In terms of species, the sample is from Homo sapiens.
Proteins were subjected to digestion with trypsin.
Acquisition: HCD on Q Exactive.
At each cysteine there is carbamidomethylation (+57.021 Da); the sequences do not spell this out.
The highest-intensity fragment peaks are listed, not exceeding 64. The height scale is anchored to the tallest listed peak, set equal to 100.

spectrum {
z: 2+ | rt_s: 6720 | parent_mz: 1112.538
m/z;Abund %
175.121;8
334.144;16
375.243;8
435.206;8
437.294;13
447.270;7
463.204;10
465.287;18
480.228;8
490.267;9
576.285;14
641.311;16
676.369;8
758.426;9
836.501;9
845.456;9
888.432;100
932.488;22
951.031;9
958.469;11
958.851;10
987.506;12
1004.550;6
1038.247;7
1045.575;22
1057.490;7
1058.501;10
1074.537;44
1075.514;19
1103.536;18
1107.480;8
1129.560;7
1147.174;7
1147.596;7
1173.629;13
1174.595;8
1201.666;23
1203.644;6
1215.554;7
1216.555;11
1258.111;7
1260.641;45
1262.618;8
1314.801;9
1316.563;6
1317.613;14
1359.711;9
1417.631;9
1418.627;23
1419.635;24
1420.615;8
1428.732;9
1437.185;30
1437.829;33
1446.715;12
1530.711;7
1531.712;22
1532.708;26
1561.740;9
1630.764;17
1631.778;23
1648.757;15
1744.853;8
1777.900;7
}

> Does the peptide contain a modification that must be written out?
Negative.

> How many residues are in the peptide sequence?
Peptide length = 20 residues.

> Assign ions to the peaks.
y_1	175.12
y_3	375.24
y_4	490.27
y_7	888.43
y_8	987.51
y_9	1074.54
y_11	1260.64
y_12	1359.71
b_3	334.14
y_9-NH3	1057.49
y_13-H2O	1428.73
y_15-H2O	1630.76
y_15-NH3	1631.78
y_19-NH3++	1075.51
parent-H2O++	1103.54

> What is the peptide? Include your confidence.
  GEFLESDSVSVSVPWDDSLR - 0.99

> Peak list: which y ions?
y1, y3, y4, y7, y8, y9, y11 and y12.